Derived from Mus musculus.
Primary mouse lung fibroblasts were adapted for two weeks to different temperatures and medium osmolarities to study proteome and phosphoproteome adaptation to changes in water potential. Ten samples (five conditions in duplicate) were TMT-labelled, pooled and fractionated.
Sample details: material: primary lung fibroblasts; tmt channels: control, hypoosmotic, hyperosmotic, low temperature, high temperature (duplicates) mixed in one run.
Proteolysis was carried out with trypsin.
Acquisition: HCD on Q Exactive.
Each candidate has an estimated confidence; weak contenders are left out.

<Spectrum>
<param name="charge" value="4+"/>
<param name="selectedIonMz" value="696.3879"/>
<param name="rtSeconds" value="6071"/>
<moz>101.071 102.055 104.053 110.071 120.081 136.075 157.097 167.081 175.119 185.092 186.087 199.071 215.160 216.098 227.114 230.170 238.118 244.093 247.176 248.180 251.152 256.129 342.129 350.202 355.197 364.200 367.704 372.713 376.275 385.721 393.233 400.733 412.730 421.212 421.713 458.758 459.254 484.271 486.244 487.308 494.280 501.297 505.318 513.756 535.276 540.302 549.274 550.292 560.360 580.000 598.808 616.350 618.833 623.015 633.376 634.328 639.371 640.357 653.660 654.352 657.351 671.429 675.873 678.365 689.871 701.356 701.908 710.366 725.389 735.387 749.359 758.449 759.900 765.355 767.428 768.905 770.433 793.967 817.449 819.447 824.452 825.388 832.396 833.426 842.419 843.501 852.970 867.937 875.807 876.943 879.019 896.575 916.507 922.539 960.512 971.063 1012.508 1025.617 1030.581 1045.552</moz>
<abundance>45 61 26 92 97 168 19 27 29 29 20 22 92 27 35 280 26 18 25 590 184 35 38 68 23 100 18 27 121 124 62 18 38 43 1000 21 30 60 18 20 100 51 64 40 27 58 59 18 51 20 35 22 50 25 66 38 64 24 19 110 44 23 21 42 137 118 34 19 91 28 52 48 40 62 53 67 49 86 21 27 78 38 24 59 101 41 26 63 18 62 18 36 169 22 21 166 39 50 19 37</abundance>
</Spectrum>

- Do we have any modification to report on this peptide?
  Yes, it bears a TMT 6/10/11-plex tag on the N-terminus, a TMT 6/10/11-plex tag on K12 and a TMT 6/10/11-plex tag on K18.

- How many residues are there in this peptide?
  Peptide length = 18 residues.

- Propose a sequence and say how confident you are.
  1) [TMT6plex]-RDPEDPSAVALK[TMT6plex]EPWQEK[TMT6plex] (prob. 99%)

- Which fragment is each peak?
  101.071 Q immonium | 102.055 E immonium | 157.097 internal PS-28 | 167.081 internal PS-18 | 185.092 internal PS | 230.170 intact tag | 238.118 internal PSA-18 | 251.152 b2^2 | 256.129 internal PSA | 342.129 internal DPE | 355.197 b4-18^2 | 364.200 b4^2 | 376.275 y1 | 421.713 b5^2 | 458.758 y5^2 | 484.271 b2-17 | 487.308 y2-18 | 501.297 b2 | 505.318 y2 | 513.756 b7^2 | 549.274 b8^2 | 580.000 b12^3 | 598.808 b9^2 | 616.350 y3-17 | 623.015 b13^3 | 633.376 y3 | 634.328 b10^2 | 671.429 internal ALK[TMT6plex]E | 701.908 y7^2 | 710.366 b4-17 | 758.449 y8^2 | 770.433 internal K[TMT6plex]EPW | 793.967 y9^2 | 819.447 y4 | 825.388 b5-17 | 842.419 b5 | 843.501 y10^2 | 879.019 y11^2 | 916.507 y5 | 922.539 y12^2 | 971.063 y13^2 | 1045.552 y6
Probable co-eluting peptide: [TMT6plex]-YFVQGM[Oxidation]GYMPSASM[Oxidation]TR (3+, m/z 696.32): 175.119 y1 | 540.302 b2 | 639.371 b3 | 765.355 y7 | 767.428 b4 | 824.452 b5